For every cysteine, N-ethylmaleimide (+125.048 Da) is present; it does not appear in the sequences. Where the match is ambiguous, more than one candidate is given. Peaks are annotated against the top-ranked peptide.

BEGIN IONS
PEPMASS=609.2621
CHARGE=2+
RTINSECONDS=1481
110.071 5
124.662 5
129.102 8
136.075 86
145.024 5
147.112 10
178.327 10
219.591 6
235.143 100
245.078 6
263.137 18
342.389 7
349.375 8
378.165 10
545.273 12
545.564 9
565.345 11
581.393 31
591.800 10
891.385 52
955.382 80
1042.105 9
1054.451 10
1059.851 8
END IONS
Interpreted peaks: a2 = 235.143 | immonium Y = 136.075 | y8 = 955.382 | y8-CH4SO = 891.385 | b2 = 263.137 | b3 = 378.165 | y9 = 1054.451 | y1 = 147.112 | y1-H2O = 129.102 | DE internal = 245.078
Assignment: YVDEM(ox)MQASK (confidence 0.50) / YVDEMM(ox)QASK (confidence 0.40)
Same sequence; the site is what is uncertain.

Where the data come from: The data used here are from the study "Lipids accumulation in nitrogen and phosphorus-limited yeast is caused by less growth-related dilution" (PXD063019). The study covers Yarrowia lipolytica and Rhodotorula toruloides. Sample details: strain: IFO0880; material: cells; method: label-free data-dependent acquisition, Orbitrap Fusion Lumos. Protease for the digest: trypsin. Note that fragmentation was by HCD.